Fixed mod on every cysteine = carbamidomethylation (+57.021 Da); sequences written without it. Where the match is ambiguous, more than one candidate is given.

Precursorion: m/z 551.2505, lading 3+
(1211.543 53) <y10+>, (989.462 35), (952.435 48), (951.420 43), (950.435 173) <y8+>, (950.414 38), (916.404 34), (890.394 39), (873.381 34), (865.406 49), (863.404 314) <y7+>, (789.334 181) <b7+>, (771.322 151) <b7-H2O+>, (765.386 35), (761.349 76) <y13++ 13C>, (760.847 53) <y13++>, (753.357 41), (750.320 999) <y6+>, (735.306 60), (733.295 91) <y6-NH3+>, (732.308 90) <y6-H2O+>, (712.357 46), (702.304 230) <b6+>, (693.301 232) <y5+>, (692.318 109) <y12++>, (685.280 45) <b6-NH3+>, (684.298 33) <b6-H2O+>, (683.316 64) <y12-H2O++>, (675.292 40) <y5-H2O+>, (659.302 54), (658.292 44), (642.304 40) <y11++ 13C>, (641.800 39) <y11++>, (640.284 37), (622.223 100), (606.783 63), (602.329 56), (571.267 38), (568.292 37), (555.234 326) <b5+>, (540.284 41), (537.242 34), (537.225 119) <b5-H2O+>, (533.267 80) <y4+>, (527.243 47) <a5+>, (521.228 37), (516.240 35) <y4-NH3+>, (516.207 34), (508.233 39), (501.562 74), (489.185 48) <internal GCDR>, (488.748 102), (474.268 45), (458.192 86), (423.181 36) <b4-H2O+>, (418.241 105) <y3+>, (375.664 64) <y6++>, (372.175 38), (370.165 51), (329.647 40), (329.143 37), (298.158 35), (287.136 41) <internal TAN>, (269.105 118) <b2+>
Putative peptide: MHTANFSIGCDRDK
Confidence: 99%
Mods: only the fixed ones; Theoretical neutral mass: 1650.7243 Da; Share of listed intensity explained: 71%; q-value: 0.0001

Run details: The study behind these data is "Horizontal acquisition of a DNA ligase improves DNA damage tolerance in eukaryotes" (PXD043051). The sample is from Adineta vaga. Recorded for this sample: material: whole animal soluble protein extract. Enzymatic digestion was performed using trypsin. Mass spectrometer used: timsTOF Pro.